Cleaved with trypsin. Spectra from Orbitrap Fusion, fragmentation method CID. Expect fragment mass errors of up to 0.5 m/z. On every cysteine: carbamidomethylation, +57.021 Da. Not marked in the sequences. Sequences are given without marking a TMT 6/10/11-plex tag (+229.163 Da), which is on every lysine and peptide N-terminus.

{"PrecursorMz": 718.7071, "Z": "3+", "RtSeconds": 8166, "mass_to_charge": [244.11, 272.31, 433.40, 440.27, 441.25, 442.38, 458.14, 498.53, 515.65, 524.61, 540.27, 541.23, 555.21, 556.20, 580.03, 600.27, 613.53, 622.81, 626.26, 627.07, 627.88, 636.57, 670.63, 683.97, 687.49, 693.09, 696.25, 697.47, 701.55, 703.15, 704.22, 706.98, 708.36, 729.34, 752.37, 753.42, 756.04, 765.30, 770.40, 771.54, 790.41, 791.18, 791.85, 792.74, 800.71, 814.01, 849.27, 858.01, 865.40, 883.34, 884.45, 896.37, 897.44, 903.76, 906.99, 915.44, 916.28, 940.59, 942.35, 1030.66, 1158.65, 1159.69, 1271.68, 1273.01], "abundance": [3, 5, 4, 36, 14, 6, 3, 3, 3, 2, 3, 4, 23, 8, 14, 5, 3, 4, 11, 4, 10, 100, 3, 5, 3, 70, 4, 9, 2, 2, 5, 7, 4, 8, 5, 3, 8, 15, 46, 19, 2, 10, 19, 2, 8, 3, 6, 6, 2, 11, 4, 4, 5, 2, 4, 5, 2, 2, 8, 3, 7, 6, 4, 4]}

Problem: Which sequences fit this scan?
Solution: QLEEWDQLLGSADPAPR
Probability: 0.99
Competing matches: none

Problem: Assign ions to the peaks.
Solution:
272.31: y2
440.27: y4
555.21: y5
626.26: y6
770.40: y8
883.34: y9
600.27: b3
729.34: b4
915.44: b5
1158.65: b7
580.03: b7²⁺
1271.68: b8
636.57: b8²⁺
693.09: b9²⁺
765.30: b11²⁺
858.01: b13²⁺
696.25: y7-NH3
791.18: b12-H2O²⁺
441.25: y4 iso1
556.20: y5 iso1
627.07: y6 iso1
771.54: y8 iso1
884.45: y9 iso1
916.28: b5 iso1

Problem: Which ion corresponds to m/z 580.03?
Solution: The signal at m/z 580.03 is annotated b7²⁺: the first 7 residues (QLEEWDQ), charge 2+.